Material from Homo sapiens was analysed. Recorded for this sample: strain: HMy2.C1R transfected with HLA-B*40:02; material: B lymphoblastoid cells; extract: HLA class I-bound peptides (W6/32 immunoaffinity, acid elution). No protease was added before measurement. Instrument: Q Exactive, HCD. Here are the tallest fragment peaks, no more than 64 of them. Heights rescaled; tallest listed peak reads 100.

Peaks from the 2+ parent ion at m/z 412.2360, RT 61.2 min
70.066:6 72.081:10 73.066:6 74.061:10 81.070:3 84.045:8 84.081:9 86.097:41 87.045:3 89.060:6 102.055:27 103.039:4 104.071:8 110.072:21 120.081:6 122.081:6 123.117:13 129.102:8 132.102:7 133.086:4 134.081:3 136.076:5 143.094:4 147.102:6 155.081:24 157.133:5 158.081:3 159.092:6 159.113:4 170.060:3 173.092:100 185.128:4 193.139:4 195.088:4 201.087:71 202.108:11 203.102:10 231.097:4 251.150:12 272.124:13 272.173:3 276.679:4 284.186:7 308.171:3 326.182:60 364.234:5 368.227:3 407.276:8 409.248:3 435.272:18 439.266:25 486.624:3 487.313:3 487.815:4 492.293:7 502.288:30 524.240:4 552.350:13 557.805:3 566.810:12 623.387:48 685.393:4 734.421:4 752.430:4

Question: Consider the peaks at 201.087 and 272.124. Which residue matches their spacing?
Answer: The residue mass of alanine (A) is 71.037, which matches the gap of 71.037.

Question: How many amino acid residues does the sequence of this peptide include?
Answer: Its length is 8 residues.

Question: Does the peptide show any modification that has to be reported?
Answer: No reportable modification.

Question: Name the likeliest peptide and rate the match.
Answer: AEAIIHGL (0.99)

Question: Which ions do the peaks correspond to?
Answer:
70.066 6 none
72.081 10 none
73.066 6 none
74.061 10 none
81.070 3 none
84.045 8 imm E-18
84.081 9 none
86.097 41 imm L/I
87.045 3 none
89.060 6 none
102.055 27 imm E
103.039 4 none
104.071 8 none
110.072 21 imm H
120.081 6 none
122.081 6 none
123.117 13 none
129.102 8 none
132.102 7 y1
133.086 4 none
134.081 3 none
136.076 5 none
143.094 4 none
147.102 6 none
155.081 24 none
157.133 5 internal AI-28
158.081 3 none
159.092 6 none
159.113 4 none
170.060 3 none
173.092 100 a2
185.128 4 internal AI
193.139 4 none
195.088 4 internal HG
201.087 71 b2
202.108 11 none
203.102 10 none
231.097 4 none
251.150 12 internal IH
272.124 13 b3
272.173 3 none
276.679 4 y5^2
284.186 7 none
308.171 3 y3-18
326.182 60 y3
364.234 5 internal IIH
368.227 3 none
407.276 8 none
409.248 3 none
435.272 18 internal AIIH
439.266 25 y4
486.624 3 none
487.313 3 none
487.815 4 none
492.293 7 none
502.288 30 none
524.240 4 none
552.350 13 y5
557.805 3 none
566.810 12 none
623.387 48 y6
685.393 4 none
734.421 4 y7-18
752.430 4 y7

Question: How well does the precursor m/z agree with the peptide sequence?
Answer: The error is -3.0 ppm, given a calculated m/z of 412.2373.

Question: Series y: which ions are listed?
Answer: y1, y3, y4, y5, y6 and y7.